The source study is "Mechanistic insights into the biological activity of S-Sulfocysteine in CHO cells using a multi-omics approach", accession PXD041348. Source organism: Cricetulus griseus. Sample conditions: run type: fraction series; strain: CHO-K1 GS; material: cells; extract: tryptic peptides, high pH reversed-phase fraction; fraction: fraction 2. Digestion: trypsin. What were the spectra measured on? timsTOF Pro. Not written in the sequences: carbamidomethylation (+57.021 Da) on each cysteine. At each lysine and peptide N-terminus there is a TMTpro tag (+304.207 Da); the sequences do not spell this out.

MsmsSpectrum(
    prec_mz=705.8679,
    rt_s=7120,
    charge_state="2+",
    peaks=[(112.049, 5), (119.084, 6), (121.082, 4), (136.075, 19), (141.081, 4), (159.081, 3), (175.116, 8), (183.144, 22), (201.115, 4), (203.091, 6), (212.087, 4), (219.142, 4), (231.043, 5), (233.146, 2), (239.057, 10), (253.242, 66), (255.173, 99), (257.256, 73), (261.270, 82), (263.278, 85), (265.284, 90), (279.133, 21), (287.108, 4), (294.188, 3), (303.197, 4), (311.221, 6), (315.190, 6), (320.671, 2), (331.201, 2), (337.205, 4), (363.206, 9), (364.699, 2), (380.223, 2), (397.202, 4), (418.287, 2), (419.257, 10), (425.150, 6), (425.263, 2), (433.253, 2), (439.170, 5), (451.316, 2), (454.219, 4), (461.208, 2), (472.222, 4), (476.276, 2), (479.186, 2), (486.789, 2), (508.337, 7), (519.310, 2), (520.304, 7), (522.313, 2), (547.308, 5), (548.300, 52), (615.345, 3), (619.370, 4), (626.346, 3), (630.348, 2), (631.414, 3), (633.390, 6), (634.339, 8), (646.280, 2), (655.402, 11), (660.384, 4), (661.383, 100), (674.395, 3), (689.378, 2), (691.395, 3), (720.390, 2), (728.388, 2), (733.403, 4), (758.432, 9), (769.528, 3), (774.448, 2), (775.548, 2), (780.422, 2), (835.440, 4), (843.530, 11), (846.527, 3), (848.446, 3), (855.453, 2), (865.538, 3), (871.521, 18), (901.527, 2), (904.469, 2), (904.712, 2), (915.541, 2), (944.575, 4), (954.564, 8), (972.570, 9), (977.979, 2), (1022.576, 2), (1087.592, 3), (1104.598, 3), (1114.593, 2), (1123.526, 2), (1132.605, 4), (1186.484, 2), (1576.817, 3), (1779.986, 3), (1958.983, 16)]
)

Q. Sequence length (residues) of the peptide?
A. 9 amino acid residues.

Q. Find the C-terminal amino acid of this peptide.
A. Tyrosine, symbol Y.

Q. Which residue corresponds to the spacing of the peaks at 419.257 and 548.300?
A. Gap: 129.043 | Match: glutamate (E) | Residue mass: 129.043

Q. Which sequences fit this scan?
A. NELPLTCPY [almost certain]

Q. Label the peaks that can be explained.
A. 136.075 [imm. Y] | 279.133 [y_2] | 419.257 [b_1] | 439.170 [y_3] | 472.222 [int. PLTC] | 520.304 [a_2] | 548.300 [b_2] | 633.390 [a_3] | 661.383 [b_3] | 758.432 [b_4] | 843.530 [a_5] | 871.521 [b_5] | 944.575 [a_6] | 954.564 [b_6-H2O] | 972.570 [b_6] | 1104.598 [a_7] | 1114.593 [b_7-H2O] | 1132.605 [b_7]

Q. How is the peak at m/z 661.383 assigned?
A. m/z 661.383 is assigned as b_3, that is, the first 3 residues (NEL), charge 1+.